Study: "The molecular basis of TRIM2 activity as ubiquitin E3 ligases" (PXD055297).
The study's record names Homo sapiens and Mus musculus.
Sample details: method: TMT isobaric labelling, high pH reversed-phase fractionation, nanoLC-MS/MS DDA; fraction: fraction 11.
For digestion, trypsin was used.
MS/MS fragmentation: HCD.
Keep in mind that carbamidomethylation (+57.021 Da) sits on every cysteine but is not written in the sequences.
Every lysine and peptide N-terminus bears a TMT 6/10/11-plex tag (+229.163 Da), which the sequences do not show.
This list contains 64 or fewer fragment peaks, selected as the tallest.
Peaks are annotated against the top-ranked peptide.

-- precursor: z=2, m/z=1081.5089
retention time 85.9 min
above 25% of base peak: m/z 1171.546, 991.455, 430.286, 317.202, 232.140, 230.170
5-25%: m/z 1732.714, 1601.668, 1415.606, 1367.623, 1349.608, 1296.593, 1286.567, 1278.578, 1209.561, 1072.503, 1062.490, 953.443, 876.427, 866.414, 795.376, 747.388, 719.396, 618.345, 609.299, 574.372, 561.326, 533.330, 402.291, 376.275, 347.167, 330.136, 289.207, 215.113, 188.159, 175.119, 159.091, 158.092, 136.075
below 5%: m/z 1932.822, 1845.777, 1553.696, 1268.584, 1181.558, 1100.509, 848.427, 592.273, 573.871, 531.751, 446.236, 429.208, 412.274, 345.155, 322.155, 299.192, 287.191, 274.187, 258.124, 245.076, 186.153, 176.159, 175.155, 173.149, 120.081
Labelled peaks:
- 175.119: y1 +R
- 232.140: y2 +G
- 347.167: y3 +D
- 446.236: y4 +V
- 609.299: y5 +Y
- 795.376: y6 +W
- 866.414: y7 +A
- 953.443: y8 +S
- 1100.509: y9 +F
- 1171.546: y10 +A
- 1286.567: y11 +D
- 1415.606: y12 +E
- 1601.668: y14 +GE
- 1732.714: y15 +M
- 1845.777: y16 +L
- 317.202: b1 +S
- 430.286: b2 +L
- 561.326: b3 +M
- 618.345: b4 +G
- 747.388: b5 +E
- 876.427: b6 +E
- 991.455: b7 +D
- 1062.490: b8 +A
- 1209.561: b9 +F
- 1296.593: b10 +S
- 1367.623: b11 +A
- 1553.696: b12 +W
- 158.092: y1-NH3
- 215.113: y2-NH3
- 330.136: y3-NH3
- 429.208: y4-NH3
- 592.273: y5-NH3
- 1268.584: y11-H2O
- 412.274: b2-H2O
- 1278.578: b10-H2O
- 1349.608: b11-H2O
- 289.207: a1
- 402.291: a2
- 533.330: a3
- 719.396: a5
- 1181.558: a9
- 1072.503: precursor-H2O 2+
- 245.076: internal-ED
- 258.124: internal-AW
- 345.155: internal-SAW
- 120.081: imm F
- 136.075: imm Y
- 159.091: imm W
- 230.170: whole tag
Best match: SLMGEEDAFSAWYVDGR, probability 0.99
Precursor error: +2.0 ppm
Bonds covered: 16 of 16
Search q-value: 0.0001
Protein match: Sodium-coupled neutral amino acid symporter 1 (Slc38a1, Q8K2P7)
Position in protein: 179-195
Measured neutral mass: 2161.003 Da
Residues whose order the peaks leave open: none